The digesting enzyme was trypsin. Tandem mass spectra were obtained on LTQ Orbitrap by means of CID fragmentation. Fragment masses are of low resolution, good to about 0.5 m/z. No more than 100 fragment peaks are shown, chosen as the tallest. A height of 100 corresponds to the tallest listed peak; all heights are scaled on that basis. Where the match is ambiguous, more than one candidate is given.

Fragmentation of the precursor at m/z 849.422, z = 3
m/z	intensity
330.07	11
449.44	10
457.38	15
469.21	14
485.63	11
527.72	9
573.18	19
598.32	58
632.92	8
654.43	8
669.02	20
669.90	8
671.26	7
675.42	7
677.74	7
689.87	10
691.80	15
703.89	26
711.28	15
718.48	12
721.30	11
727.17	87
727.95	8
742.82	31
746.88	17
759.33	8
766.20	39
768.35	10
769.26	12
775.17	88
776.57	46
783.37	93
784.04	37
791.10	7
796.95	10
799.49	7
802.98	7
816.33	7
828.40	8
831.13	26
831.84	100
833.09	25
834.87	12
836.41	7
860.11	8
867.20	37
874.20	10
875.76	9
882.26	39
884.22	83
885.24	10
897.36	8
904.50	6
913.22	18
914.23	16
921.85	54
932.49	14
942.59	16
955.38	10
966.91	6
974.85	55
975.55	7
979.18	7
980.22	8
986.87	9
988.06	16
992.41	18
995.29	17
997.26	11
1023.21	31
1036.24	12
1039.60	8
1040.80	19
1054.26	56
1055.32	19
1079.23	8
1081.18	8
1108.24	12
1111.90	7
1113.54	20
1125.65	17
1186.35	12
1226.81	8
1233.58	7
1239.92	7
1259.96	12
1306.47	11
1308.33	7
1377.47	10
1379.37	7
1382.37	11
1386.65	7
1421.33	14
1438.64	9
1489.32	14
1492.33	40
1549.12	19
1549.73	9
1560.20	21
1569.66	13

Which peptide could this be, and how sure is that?
AGLFLAMQYPSEIAGITNAEFM[Oxidation]R
Conf.: 0.99

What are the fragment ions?
469.21 -> y3, 527.72 -> y9²⁺, 573.18 -> b6, 598.32 -> y4, 669.02 -> y5, 669.90 -> y5+i, 711.28 -> b13²⁺, 746.88 -> b14²⁺, 766.20 -> b15-H2O²⁺ or y6-NH3, 775.17 -> b15²⁺, 776.57 -> y14²⁺, 783.37 -> y6, 831.84 -> b16²⁺, 867.20 -> y7-NH3, 882.26 -> b17²⁺, 884.22 -> y7, 885.24 -> y7+i, 921.85 -> y16²⁺, 974.85 -> b19²⁺, 980.22 -> y8-NH3, 995.29 -> b9, 997.26 -> y8, 1023.21 -> y18²⁺, 1036.24 -> y9-H2O, 1039.60 -> b20²⁺, 1054.26 -> y9, 1055.32 -> y9+i, 1079.23 -> y19²⁺, 1108.24 -> y10-NH3, 1186.35 -> b22²⁺, 1308.33 -> b12, 1421.33 -> b13, 1492.33 -> b14, 1549.73 -> b15

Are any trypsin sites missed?
It has none.

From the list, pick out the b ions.
b6, b9, b12, b13, b14, b15, b16, b17, b19, b20 and b22.